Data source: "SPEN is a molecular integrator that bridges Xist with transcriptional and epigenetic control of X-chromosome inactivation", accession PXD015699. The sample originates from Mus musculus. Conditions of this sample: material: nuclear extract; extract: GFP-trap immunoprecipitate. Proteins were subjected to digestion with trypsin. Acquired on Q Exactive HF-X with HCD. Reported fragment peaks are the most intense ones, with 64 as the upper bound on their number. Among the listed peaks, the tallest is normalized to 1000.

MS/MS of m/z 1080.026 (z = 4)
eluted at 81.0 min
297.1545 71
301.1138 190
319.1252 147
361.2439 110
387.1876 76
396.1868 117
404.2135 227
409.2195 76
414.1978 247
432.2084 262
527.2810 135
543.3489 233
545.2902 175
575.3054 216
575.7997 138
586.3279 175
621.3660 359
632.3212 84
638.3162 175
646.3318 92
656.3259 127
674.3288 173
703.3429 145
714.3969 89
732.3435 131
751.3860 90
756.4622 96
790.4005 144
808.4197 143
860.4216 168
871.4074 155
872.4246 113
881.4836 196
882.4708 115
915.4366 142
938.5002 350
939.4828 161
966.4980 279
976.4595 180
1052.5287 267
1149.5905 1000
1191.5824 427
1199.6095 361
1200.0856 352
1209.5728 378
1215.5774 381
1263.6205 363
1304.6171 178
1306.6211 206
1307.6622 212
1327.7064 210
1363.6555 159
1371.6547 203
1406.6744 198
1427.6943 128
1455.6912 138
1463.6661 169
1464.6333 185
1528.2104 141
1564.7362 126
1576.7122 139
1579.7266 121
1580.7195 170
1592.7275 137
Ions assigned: 361.24 [y3], 621.37 [y5], 881.48 [y7], 938.50 [y8], 1052.53 [y9], 1149.59 [y10], 575.31 [y10 2+], 1263.62 [y11], 632.32 [y11 2+], 915.44 [y15 2+], 656.33 [y16 3+], 1199.61 [y20 2+], 1427.69 [y24 2+], 319.13 [b4], 432.21 [b5], 545.29 [b6], 674.33 [b7], 860.42 [b8], 1463.67 [b14], 732.34 [b14 2+], 301.11 [b4-H2O], 414.20 [b5-H2O], 527.28 [b6-H2O], 404.21 [a5], 387.19 [int SDAL]
Candidate peptides: {"SSSGLLEWDSKSDALETLGFLNHYQM(+15.99)KNPNGPYPYTLK": "90%"}
Molecular formula: C194H290N48O62S
Theoretical neutral mass: 4316.0736 Da
Intensity explained: 46%
Cleavages seen: 16 of 37
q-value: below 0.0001
Taxon: Mus musculus
Stretches of unproven order: S1-G4, D9-A14, L15-L18, G19-N22, Y24-K27, P32-Y33, P34-Y35, T36-K38